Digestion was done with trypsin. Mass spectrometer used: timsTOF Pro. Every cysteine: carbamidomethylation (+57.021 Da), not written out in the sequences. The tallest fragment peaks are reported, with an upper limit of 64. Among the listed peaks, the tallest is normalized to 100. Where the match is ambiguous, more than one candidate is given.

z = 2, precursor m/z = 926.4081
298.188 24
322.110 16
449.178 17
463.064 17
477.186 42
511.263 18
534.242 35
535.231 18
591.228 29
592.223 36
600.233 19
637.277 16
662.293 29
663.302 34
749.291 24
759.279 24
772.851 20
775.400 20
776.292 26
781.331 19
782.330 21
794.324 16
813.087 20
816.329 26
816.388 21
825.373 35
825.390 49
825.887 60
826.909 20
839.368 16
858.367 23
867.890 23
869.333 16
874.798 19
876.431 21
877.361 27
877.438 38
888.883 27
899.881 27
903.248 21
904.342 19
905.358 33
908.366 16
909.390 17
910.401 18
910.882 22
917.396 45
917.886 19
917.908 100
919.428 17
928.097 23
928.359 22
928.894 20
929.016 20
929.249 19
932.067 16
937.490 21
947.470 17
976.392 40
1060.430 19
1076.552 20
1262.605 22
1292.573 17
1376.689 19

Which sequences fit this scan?
SDHHNWQATLQNESGK
Estimated probability: 99%
Close rivals: n/a

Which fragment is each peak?
322.110 (b3-H2O+) | 477.186 (b4+) | 534.242 (y5+) | 591.228 (b5+) | 662.293 (y6+) | 759.279 (b6-H2O+) | 775.400 (y7+) | 781.331 (b13++) | 816.329 (b14-NH3++) | 816.388 (y14-H2O++) | 825.390 (y14++) | 825.887 (y14++ M+1) | 876.431 (y8+) | 877.361 (a7+) | 905.358 (b7+) | 917.396 (prec-H2O++) | 917.908 (prec-NH3++) | 947.470 (y9+) | 976.392 (b8+) | 1060.430 (b9-NH3+)

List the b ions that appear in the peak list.
b4, b5, b7, b8 and b13.

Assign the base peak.
The identity of the m/z 917.908 peak is prec-NH3++: the whole peptide after loss of ammonia.

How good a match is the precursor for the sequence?
The computed m/z is 926.4221; the error is therefore -15.1 ppm.